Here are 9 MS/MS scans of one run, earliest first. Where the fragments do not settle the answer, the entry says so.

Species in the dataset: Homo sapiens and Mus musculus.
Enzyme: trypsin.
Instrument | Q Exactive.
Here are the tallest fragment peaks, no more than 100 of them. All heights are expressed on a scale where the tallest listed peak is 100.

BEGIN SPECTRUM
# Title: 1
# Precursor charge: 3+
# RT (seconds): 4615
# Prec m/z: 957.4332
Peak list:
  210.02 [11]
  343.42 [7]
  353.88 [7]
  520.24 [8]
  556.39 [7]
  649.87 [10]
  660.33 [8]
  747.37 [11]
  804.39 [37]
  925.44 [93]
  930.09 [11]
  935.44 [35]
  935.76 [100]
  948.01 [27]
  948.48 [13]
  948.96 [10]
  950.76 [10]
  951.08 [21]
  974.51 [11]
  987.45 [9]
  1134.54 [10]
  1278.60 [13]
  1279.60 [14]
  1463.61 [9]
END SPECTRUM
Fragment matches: 804.39: y10; 1279.60: y15 isotope; 1278.60: y15; 747.37: y9; 974.51: y12; 1134.54: y13; 950.76: parent-NH3+++; 520.24: y6
Peptide call: TTC[+57.0215]SRQFTSSSSMKGSC[+57.0215]GIGGGIGGGSSR isolated at M+3 - tentative

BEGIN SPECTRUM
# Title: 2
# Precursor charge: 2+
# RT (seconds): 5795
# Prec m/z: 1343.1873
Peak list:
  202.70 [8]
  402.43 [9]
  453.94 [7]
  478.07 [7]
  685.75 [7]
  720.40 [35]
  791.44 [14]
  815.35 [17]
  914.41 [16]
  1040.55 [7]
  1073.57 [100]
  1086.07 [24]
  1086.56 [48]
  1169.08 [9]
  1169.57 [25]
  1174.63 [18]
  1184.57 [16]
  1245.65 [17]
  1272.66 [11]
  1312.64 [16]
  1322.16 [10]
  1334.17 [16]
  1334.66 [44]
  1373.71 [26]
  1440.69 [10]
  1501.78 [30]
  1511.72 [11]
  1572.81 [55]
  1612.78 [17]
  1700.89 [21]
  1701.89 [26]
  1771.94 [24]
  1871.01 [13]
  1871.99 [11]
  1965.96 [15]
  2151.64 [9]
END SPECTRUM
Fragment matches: 1073.57: y11; 1572.81: y16; 1086.56: y22++ isotope; 1334.66: parent-NH3++; 720.40: y6; 1501.78: y15; 1701.89: y17 isotope; 1373.71: y14; 1086.07: y22++; 1771.94: y18; 1700.89: y17; 1174.63: y12; 1245.65: y13; 1612.78: b17; 815.35: b9; 1312.64: b14; 1184.57: b13; 1334.17: parent-H2O++; 914.41: b10; 1965.96: b22; 791.44: y7; 1871.01: y19; 1511.72: b16; 1440.69: b15
Peptide call: AAGVTDGNEVAKAQQATPGGAAPTIFSR - good
Formula: C114H185N35O40
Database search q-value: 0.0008
Order taken from the database: A1-D6, G7-E9, P18-A21, P23-R28

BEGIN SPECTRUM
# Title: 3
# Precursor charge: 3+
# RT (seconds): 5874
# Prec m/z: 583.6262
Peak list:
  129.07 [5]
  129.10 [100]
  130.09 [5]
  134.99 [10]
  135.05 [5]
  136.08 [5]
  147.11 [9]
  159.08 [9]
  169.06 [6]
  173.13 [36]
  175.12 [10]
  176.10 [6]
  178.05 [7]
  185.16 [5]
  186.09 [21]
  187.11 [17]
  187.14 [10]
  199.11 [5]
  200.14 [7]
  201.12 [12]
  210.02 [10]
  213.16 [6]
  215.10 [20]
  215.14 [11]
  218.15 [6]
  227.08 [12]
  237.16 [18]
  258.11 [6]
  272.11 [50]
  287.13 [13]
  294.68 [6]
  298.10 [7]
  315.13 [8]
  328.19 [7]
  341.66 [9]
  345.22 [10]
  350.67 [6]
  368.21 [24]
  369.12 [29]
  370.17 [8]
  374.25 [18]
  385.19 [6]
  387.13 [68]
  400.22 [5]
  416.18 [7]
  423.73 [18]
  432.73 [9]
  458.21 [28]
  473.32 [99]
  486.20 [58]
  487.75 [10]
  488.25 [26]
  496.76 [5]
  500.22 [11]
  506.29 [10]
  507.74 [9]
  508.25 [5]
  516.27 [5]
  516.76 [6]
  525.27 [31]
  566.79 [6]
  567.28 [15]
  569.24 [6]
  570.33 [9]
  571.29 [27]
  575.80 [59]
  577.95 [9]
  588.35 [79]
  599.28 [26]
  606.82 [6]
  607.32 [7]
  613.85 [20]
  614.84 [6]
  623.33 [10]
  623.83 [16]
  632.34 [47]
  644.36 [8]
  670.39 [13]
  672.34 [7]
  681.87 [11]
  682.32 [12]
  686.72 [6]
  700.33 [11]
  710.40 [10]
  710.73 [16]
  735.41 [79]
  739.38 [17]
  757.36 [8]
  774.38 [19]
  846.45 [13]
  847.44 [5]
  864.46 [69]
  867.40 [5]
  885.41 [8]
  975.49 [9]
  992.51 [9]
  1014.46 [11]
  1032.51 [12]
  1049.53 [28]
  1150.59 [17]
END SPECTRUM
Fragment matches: 129.10: y1-H2O; 473.32: y4; 735.41: y6; 588.35: y5; 864.46: y7; 387.13: b3; 575.80: y10++; 486.20: b4; 272.11: b2; 632.34: y11++; 525.27: y9++; 369.12: b3-H2O; 1049.53: y9; 458.21: a4; 571.29: a5; 599.28: b5; 488.25: y8-NH3++; 368.21: y6++; 186.09: internal GQ; 215.10: internal DV; 374.25: y3; 423.73: y7-H2O++; 237.16: y4++; 739.38: y13++; 187.11: internal DV-CO; 1150.59: y10; 623.83: y11-NH3++; 567.28: y10-NH3++; 846.45: y7-H2O; 287.13: internal TGQ; 682.32: b6-H2O; 1032.51: y9-NH3; 201.12: y2-NH3; 681.87: y12++; 1014.46: b9; 215.14: internal LT; 700.33: b6; 187.14: internal LT-CO; 487.75: y8-H2O++; 623.33: y11-H2O++; 341.66: b6-H2O++; 570.33: y5-H2O; 975.49: y8-NH3; 432.73: y7++; 147.11: y1; 577.95: parent-NH3+++; 992.51: y8; 159.08: internal TG; 885.41: b8; 370.17: b7-H2O++; 757.36: b7; 315.13: internal GQE; 328.19: internal DVL; 416.18: internal TGQE; 200.14: y2-H2O; 672.34: a6; 294.68: y5++; 516.76: y9-NH3++; 218.15: y2; 258.11: internal QE; 566.79: y10-H2O++; 213.16: internal VL; 350.67: b6++; 130.09: y1-NH3; 400.22: internal LTGQ; 867.40: b8-H2O; 516.27: y9-H2O++; 185.16: internal VL-CO; 496.76: y8++
Peptide call: C[+39.9949]KDVLTGQEFDVRAK - fair

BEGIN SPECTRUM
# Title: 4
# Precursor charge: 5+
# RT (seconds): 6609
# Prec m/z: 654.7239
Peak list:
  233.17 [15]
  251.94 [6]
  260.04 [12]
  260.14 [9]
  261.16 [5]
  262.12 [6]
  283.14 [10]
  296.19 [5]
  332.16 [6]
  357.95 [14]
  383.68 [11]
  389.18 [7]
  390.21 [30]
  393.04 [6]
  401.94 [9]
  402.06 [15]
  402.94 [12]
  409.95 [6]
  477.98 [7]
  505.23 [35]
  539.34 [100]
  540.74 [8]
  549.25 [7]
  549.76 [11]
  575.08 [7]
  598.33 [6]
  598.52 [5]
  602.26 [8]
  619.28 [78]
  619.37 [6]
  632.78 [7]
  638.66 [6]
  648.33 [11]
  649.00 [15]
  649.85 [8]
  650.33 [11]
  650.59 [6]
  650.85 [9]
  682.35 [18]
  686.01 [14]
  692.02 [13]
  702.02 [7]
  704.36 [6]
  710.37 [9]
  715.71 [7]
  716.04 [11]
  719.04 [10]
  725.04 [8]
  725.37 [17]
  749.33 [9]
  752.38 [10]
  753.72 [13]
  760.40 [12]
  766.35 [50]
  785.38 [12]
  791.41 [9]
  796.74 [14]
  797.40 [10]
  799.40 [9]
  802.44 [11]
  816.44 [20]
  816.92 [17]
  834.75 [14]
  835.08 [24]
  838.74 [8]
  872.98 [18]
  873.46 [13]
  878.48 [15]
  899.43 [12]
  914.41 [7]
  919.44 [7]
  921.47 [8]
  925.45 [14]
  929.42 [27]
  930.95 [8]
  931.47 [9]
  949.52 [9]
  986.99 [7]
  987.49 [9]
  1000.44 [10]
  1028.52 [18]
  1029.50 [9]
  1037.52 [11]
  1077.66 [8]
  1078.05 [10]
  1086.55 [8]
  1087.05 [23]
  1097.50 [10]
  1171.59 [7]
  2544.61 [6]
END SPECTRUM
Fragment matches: 619.28: y5; 766.35: y6; 505.23: y4; 390.21: y3; 929.42: y7; 1087.05: b20++; 1028.52: b19-H2O++; 725.37: b20+++ isotope; 692.02: b19+++; 383.68: y6++; 1037.52: b19++; 1097.50: y9; 1078.05: b20-H2O++; 1000.44: y8; 260.14: b2; 987.49: b18++ isotope; 540.74: y9-NH3++; 725.04: b20+++; 1086.55: y20-H2O++; 389.18: b3; 549.25: y9++; 986.99: b18++; 332.16: internal PAY
Peptide call: MKETAENYLGHTAKN[+0.9840]AVITVPAYFNDSQR - tentative or MKETAEN[+0.9840]YLGHTAKNAVITVPAYFNDSQR - speculative
These differ only in where the modification sits.

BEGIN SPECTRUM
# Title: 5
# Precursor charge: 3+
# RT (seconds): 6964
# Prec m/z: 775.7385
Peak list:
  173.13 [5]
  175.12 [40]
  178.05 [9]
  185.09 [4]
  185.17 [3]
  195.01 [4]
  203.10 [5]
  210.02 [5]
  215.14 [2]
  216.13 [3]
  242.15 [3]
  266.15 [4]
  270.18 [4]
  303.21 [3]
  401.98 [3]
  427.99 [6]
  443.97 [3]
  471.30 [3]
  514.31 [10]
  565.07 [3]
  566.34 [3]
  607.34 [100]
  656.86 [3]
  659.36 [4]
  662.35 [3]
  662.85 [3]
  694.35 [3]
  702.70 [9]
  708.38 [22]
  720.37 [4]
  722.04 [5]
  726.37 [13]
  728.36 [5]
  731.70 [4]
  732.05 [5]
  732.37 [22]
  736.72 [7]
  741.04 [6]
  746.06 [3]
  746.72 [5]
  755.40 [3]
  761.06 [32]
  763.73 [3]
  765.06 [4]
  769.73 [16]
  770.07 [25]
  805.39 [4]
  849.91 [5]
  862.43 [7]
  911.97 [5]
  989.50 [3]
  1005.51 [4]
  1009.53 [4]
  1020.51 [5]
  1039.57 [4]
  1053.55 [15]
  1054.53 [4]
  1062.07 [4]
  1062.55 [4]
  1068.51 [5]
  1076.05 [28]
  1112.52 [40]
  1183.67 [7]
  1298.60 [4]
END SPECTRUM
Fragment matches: 607.34: y11++; 175.12: y1; 1112.52: b11; 1076.05: b21++; 770.07: parent-NH3+++; 708.38: y20+++; 769.73: parent-H2O+++; 1053.55: y20-NH3++; 514.31: y9++; 862.43: b17++; 911.97: y17-NH3++; 203.10: b2; 659.36: y6; 185.09: b2-H2O; 1062.07: y20++; 270.18: internal VVA; 1298.60: b13; 471.30: y4; 303.21: y2
Peptide call: TTPSVVAFTADGERLVGMPAKR with a sodium ion in place of a proton (+21.982 Da) (unlocalised) - tentative

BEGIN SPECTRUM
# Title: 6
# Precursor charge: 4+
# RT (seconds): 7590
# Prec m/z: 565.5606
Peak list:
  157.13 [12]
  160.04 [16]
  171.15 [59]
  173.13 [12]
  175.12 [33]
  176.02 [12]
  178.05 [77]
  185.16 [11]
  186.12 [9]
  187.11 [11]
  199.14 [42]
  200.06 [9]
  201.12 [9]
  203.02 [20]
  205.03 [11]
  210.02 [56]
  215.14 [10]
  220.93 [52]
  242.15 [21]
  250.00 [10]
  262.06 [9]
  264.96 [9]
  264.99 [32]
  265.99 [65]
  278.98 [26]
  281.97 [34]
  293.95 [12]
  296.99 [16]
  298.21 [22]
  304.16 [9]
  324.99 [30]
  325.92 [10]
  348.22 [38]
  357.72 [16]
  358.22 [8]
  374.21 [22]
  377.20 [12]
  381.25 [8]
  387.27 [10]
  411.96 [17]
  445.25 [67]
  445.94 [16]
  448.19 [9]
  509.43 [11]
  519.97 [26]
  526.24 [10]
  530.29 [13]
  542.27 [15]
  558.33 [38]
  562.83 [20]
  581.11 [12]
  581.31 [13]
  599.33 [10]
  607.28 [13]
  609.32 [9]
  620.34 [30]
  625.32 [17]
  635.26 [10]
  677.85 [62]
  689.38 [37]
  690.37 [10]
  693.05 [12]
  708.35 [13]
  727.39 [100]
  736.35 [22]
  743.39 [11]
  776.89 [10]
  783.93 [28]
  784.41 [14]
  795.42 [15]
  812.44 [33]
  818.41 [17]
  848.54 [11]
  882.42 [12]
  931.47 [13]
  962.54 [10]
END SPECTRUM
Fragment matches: 445.25: y4; 171.15: a2; 199.14: b2; 558.33: y5; 689.38: y6; 175.12: y1; 374.21: y3; 298.21: b3; 818.41: y7; 784.41: b8; 931.47: y18++
Peptide call: VVVVGDQSAGKTSVLEMIAQAR isolated at M+1 - good
Formula: C96H168N28O32S
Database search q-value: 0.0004
Order taken from the database: G5-S8, A9-L15, Q20-A21

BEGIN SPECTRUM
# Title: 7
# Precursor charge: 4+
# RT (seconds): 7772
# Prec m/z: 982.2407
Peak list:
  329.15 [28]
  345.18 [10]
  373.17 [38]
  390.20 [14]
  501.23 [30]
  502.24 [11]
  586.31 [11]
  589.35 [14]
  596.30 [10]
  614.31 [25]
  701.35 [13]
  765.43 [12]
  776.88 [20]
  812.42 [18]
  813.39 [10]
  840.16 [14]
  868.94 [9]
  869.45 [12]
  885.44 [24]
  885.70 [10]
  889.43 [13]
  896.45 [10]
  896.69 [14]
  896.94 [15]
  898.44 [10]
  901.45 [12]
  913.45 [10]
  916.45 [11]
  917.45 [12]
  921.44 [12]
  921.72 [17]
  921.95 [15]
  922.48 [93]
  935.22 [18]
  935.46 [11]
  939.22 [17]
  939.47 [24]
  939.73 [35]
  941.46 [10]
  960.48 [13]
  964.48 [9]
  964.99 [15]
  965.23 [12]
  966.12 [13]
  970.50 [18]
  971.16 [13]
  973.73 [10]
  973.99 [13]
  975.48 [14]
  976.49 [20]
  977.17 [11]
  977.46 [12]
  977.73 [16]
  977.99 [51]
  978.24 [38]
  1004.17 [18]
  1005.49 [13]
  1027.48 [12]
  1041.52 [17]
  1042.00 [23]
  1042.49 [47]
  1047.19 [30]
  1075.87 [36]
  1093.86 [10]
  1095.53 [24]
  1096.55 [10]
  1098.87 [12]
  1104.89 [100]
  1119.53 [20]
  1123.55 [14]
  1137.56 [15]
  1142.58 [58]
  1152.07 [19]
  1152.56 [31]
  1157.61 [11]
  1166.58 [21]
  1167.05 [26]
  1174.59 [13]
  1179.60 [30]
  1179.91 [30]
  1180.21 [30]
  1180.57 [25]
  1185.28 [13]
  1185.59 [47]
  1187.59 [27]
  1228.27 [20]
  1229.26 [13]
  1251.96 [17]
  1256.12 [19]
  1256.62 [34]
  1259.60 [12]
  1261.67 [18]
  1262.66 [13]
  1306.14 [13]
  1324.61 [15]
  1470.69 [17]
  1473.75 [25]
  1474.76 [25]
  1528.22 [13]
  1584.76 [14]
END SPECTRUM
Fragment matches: 1104.89: y30+++; 922.48: y16++; 1142.58: y31+++; 977.99: parent-NH3++++; 373.17: b4; 978.24: parent-NH3++++ isotope; 1075.87: y29+++; 939.73: y34++++ 2nd isotope; 1256.62: y22++ isotope; 1152.56: y20++ isotope; 501.23: b5; 329.15: internal AEQ; 1187.59: y21++; 614.31: b6; 1474.76: y13 isotope; 1473.75: y13; 939.47: y34++++ isotope; 1095.53: y19++; 1042.00: b20++; 776.88: b15++; 1228.27: y33+++; 1152.07: y20++; 1256.12: y22++; 970.50: y26+++; 1004.17: y27+++; 812.42: b16++; 1261.67: y11; 939.22: y34++++; 1251.96: y34+++; 977.73: parent-H2O++++; 1324.61: b25-NH3++; 975.48: b19-H2O++; 589.35: y5; 701.35: b7; 1185.28: y32+++; 917.45: b9 isotope; 869.45: b17++ isotope; 916.45: b9; 898.44: b9-H2O; 345.18: a4; 913.45: y24+++; 596.30: b6-H2O; 868.94: b17++; 964.48: y35++++
Peptide call: ATAEQISSQTGNKVHAIQCDVRDPDMVQNTVSELIK - good
Formula: C163H273N49O59S2
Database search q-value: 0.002
Order taken from the database: S8-Q9, G11-N12, K13-V14, Q18-D20, V21-D23, P24-D25, M26-V31, S32-K36

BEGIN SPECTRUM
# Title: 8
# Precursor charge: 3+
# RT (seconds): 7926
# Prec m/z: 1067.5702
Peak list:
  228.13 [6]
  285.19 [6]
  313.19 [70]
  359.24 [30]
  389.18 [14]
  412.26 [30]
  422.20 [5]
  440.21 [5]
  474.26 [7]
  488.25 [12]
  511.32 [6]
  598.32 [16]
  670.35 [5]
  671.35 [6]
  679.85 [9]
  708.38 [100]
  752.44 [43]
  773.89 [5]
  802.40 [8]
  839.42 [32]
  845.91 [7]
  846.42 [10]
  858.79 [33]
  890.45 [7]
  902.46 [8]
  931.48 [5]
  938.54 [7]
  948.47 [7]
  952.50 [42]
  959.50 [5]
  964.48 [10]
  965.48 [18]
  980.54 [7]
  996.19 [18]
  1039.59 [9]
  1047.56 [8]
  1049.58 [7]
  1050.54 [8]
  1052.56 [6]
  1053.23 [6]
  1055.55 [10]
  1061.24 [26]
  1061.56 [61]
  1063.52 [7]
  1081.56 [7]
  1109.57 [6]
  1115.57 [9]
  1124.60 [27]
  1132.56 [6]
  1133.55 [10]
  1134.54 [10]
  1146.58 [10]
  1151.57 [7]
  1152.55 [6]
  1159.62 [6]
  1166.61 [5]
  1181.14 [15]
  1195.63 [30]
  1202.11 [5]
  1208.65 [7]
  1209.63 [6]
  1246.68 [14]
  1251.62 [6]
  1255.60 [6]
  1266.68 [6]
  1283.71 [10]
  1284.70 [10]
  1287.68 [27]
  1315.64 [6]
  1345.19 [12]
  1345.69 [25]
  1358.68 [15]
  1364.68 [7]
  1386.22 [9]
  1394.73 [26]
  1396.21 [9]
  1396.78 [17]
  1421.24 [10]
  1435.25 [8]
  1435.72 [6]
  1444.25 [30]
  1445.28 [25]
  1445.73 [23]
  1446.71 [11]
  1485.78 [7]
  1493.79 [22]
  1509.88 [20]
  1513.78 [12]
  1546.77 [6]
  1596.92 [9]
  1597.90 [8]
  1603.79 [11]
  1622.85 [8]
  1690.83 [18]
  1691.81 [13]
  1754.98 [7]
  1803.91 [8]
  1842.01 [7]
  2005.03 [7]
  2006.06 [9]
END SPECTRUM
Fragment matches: 708.38: y6; 313.19: b3; 1061.56: parent-NH3+++; 952.50: y8; 839.42: y7; 1444.25: y26++; 359.24: y3; 412.26: b4; 1195.63: y10; 1287.68: y23++; 1124.60: b21++; 1061.24: parent-H2O+++; 1394.73: y25++; 1345.69: y24++ isotope; 1445.73: y12; 1493.79: y27++; 1509.88: b14; 1690.83: y15; 1396.78: b13; 598.32: y10++; 1358.68: y11; 1181.14: b22++; 1345.19: y24++; 488.25: internal KDLM; 1603.79: y14; 1284.70: b12 isotope; 846.42: y15++ isotope; 1421.24: b26++; 1283.71: b12; 1039.59: b10; 679.85: y11++; 1596.92: b15; 1386.22: y25-NH3++; 802.40: y14++; 1435.25: y26-H2O++; 902.46: y16++; 1803.91: y16; 938.54: b9; 1842.01: b18; 845.91: y15++; 474.26: y4; 1754.98: b17; 285.19: a3; 1209.63: y21++; 1546.77: y13; 1266.68: b12-NH3; 511.32: b5; 773.89: y13++
Peptide call: NVVVVDGVRTPFLLSGTSYKDLMPHDLAR isolated at M+1 - firm
Formula: C143H231N39O42S
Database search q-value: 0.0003
Order taken from the database: N1-V2, G7-V8, P11-F12, K20-D21, P24-H25, L27-R29

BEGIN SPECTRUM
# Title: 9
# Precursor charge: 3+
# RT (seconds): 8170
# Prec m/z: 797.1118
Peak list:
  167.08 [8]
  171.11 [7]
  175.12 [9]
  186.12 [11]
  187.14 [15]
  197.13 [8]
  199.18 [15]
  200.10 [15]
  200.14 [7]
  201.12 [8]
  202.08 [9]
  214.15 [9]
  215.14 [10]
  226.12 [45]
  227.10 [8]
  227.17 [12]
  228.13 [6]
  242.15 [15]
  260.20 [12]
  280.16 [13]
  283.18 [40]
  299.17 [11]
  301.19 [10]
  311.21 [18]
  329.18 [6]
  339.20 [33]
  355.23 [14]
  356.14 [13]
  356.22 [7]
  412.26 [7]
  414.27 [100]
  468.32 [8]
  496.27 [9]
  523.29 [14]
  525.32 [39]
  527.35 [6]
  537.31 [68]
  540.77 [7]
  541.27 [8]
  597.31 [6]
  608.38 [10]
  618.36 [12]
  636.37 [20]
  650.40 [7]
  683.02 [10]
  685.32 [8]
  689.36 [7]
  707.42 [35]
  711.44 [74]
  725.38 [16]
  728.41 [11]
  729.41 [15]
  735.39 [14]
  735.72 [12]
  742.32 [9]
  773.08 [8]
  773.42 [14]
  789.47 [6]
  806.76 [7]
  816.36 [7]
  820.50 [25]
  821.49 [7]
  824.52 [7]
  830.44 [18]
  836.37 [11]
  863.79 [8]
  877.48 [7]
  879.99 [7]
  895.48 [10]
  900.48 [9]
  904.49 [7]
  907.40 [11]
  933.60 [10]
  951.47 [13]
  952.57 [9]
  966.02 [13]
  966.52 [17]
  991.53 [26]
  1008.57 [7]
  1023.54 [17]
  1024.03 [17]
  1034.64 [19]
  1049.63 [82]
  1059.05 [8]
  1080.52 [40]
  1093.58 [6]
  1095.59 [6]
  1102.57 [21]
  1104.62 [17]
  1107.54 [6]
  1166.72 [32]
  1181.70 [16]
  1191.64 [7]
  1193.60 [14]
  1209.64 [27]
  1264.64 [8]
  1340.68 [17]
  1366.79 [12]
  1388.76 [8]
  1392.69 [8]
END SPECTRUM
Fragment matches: 414.27: y4; 1049.63: y11; 711.44: y7; 226.12: internal PGA; 283.18: internal PGK; 525.32: y11++; 339.20: internal PGAL; 1209.64: b13; 991.53: b10-NH3; 1340.68: b14; 242.15: b2; 355.23: b3; 260.20: y2; 895.48: b9; 214.15: a2; 202.08: internal SGG; 952.57: y10; 468.32: b4; 356.22: y7++; 824.52: y8; 877.48: b9-H2O; 1008.57: b10; 1191.64: b13-H2O; 527.35: y5
Peptide call: QILLGPN[+0.9840]TGLSGGMPGALPSLPGKI - good
Formula: C107H181N27O32S
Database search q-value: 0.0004
Order taken from the database: Q1-I2, G5-G9, S11-G13, G16-A17, P19-S20, P22-G23, K24-I25